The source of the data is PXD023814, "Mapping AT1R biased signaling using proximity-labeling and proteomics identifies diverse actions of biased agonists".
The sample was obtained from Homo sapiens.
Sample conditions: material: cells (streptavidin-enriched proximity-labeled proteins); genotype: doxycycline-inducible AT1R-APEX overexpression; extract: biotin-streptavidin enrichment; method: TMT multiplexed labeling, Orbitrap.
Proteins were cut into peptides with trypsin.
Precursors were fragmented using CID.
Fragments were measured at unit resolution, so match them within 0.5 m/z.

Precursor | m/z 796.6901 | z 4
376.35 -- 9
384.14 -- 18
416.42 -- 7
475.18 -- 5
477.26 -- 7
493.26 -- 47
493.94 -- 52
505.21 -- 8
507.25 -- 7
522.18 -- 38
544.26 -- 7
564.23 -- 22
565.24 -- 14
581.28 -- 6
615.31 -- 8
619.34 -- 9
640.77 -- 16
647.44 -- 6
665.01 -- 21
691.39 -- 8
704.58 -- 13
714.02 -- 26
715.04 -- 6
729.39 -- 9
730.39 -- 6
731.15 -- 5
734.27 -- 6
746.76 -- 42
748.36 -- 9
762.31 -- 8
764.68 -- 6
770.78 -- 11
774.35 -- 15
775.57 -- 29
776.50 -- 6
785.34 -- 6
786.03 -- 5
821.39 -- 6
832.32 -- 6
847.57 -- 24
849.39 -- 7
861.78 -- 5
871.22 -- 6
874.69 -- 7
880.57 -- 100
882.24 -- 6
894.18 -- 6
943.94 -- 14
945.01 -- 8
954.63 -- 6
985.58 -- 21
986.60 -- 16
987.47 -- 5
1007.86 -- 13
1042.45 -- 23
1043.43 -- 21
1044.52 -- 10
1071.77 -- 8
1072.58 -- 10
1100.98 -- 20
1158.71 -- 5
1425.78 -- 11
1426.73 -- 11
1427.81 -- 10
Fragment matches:
y1	376.35
y2	477.26
y3	564.23
y5	734.27
y6²⁺	416.42
y8	985.58
y8²⁺	493.26
y13²⁺	746.76
y20²⁺	1071.77
b4	544.26
b5	615.31
b7	729.39
b10	1042.45
b10²⁺	522.18
b19²⁺ or y17²⁺	943.94
y8+i	986.60
Possible sequences:
1. (+229.16)-SGAVAGGPDTPSAQPLGPPALQPGPGLSTK(+229.16) | highly likely, 90%
Mods: a TMT 6/10/11-plex tag on the N-terminus and a TMT 6/10/11-plex tag on K30 | Chemical formula: C135[13C]8H233N35[15N]2O44 | Matched intensity: 31% | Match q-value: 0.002 | Source protein: FERM, ARHGEF and pleckstrin domain-containing protein 2 (FARP2, O94887) | Position in protein: 446-475 | Protein's organism: Homo sapiens | Measured neutral mass: 3182.731 Da | Order not fixed by the main ion series: S1-V4, P8-T10, P11-G17, P18-Q22, P23-G24, G26-L27